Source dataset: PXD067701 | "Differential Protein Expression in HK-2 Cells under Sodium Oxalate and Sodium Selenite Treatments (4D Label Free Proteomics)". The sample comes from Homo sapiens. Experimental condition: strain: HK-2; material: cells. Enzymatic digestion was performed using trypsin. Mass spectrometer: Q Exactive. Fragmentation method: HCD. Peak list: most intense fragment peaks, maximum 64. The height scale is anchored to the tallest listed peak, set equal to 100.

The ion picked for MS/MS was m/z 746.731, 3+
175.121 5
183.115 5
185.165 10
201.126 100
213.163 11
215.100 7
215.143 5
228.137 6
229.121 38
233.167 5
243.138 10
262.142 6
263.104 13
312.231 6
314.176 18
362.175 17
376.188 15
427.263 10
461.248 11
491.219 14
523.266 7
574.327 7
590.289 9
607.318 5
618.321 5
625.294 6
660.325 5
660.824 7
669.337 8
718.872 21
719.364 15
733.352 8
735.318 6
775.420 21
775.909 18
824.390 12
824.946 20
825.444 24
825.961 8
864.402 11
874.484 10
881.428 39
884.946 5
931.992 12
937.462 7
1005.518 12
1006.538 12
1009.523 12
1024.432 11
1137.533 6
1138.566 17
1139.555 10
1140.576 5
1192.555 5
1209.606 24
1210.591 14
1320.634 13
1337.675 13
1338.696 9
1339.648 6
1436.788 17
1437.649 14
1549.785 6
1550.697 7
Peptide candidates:
1. DLFDVVIVQAEKPNFFNDK, 0.99
Mods: none
Calculated monoisotopic mass: 2237.1368 Da
Explained intensity: 69%
Cleavages seen: 13 of 18
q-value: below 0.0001
Protein: 5'-nucleotidase domain-containing protein 3 (NT5DC3, Q86UY8)
Protein positions: 320-338
Precursor neutral mass: 2237.171 Da
Stretches of unproven order: D1-L2, P13-F16, D18-K19
Ions assigned:
175.121 5 ?
183.115 5 ?
185.165 10 int. VI-CO
201.126 100 a2+
213.163 11 int. VI
215.100 7 ?
215.143 5 ?
228.137 6 int. VQ
229.121 38 b2+
233.167 5 ?
243.138 10 ?
262.142 6 y2+
263.104 13 int. FD
312.231 6 int. VVI
314.176 18 int. DVV
362.175 17 int. FDV
376.188 15 b3+
427.263 10 int. DVVI
461.248 11 int. FDVV
491.219 14 b4+
523.266 7 ?
574.327 7 ?
590.289 9 b5+
607.318 5 ?
618.321 5 ?
625.294 6 ?
660.325 5 y11-H2O++
660.824 7 y11-NH3++
669.337 8 y11++
718.872 21 y12++
719.364 15 ?
733.352 8 ?
735.318 6 int. PNFFND
775.420 21 y13++
775.909 18 ?
824.390 12 ?
824.946 20 y14++
825.444 24 y14++ isotope
825.961 8 ?
864.402 11 y7-NH3+
874.484 10 y15++
881.428 39 y7+
884.946 5 ?
931.992 12 b16++
937.462 7 ?
1005.518 12 ?
1006.538 12 ?
1009.523 12 y8+
1024.432 11 ?
1137.533 6 ?
1138.566 17 y9+
1139.555 10 ?
1140.576 5 ?
1192.555 5 ?
1209.606 24 y10+
1210.591 14 ?
1320.634 13 y11-NH3+
1337.675 13 y11+
1338.696 9 ?
1339.648 6 ?
1436.788 17 b13-H2O+
1437.649 14 ?
1549.785 6 ?
1550.697 7 ?